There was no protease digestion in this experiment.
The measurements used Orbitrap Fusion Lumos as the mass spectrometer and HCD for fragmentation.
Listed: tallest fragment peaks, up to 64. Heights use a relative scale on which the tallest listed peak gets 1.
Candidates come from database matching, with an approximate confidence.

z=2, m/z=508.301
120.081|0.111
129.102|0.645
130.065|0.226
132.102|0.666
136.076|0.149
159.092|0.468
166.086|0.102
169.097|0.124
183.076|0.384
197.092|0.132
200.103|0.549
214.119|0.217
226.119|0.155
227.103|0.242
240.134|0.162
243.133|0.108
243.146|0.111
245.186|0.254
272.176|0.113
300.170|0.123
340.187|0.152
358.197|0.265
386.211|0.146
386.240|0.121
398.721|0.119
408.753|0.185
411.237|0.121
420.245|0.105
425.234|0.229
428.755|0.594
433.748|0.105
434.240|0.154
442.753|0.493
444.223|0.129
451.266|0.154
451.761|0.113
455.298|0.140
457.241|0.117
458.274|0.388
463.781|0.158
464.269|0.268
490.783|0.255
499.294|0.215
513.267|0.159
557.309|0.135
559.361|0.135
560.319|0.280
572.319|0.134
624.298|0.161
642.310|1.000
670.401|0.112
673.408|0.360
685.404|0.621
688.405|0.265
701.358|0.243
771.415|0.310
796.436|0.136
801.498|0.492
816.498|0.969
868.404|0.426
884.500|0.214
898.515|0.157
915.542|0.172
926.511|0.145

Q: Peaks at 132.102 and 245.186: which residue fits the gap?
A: The interval measures 113.084 and matches leucine or isoleucine (L/I), residue mass 113.084.

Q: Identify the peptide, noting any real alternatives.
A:
- AQKEKWLL (0.99)

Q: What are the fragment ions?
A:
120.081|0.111 unassigned
129.102|0.645 unassigned
130.065|0.226 unassigned
132.102|0.666 y1
136.076|0.149 unassigned
159.092|0.468 imm W
166.086|0.102 unassigned
169.097|0.124 unassigned
183.076|0.384 b2-NH3
197.092|0.132 unassigned
200.103|0.549 b2
214.119|0.217 unassigned
226.119|0.155 unassigned
227.103|0.242 unassigned
240.134|0.162 unassigned
243.133|0.108 unassigned
243.146|0.111 unassigned
245.186|0.254 y2
272.176|0.113 unassigned
300.170|0.123 unassigned
340.187|0.152 unassigned
358.197|0.265 unassigned
386.211|0.146 b6(2+)
386.240|0.121 int KEK
398.721|0.119 unassigned
408.753|0.185 y6(2+)
411.237|0.121 unassigned
420.245|0.105 unassigned
425.234|0.229 unassigned
428.755|0.594 unassigned
433.748|0.105 b7-H2O(2+)
434.240|0.154 b7-NH3(2+)
442.753|0.493 b7(2+)
444.223|0.129 int EKW
451.266|0.154 unassigned
451.761|0.113 unassigned
455.298|0.140 unassigned
457.241|0.117 b4
458.274|0.388 unassigned
463.781|0.158 y7-H2O(2+)
464.269|0.268 y7-NH3(2+)
490.783|0.255 unassigned
499.294|0.215 parent-H2O(2+)
513.267|0.159 unassigned
557.309|0.135 int EKWL
559.361|0.135 y4
560.319|0.280 unassigned
572.319|0.134 int KEKW
624.298|0.161 unassigned
642.310|1.000 unassigned
670.401|0.112 unassigned
673.408|0.360 unassigned
685.404|0.621 unassigned
688.405|0.265 y5
701.358|0.243 unassigned
771.415|0.310 b6
796.436|0.136 unassigned
801.498|0.492 unassigned
816.498|0.969 y6
868.404|0.426 unassigned
884.500|0.214 b7
898.515|0.157 unassigned
915.542|0.172 unassigned
926.511|0.145 unassigned
Probably co-isolated: VNKLKWNL (2+), giving 214.119 [b2]; 455.298 [b4]; 560.319 [y4]; 673.408 [y5]; 801.498 [y6]; 915.542 [y7]